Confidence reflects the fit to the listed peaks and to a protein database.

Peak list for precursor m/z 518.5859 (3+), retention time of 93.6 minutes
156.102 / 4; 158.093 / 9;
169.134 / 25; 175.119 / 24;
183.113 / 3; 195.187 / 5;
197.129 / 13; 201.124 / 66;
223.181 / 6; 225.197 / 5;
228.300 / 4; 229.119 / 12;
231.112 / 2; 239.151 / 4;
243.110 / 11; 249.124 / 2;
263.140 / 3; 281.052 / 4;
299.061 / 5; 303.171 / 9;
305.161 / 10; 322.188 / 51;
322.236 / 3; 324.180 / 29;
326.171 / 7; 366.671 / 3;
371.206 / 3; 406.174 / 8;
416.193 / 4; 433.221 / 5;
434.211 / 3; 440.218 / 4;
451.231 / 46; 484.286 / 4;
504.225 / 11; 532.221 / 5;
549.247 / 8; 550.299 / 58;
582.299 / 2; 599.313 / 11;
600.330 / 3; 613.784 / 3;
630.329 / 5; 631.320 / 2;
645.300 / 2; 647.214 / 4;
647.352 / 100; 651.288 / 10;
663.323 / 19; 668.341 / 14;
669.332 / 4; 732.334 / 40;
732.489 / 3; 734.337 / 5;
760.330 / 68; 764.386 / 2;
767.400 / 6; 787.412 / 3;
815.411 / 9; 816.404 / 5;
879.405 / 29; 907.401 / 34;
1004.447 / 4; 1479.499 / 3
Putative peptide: unidentified

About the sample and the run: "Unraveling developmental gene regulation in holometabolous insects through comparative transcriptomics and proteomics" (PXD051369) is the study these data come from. The sample was taken from Bombyx mori. Experimental condition: material: whole animal; time: egg, freshly laid (white); stage: egg. The proteins were cleaved with trypsin. Tandem mass spectra were obtained on Orbitrap Exploris 480 by means of HCD fragmentation.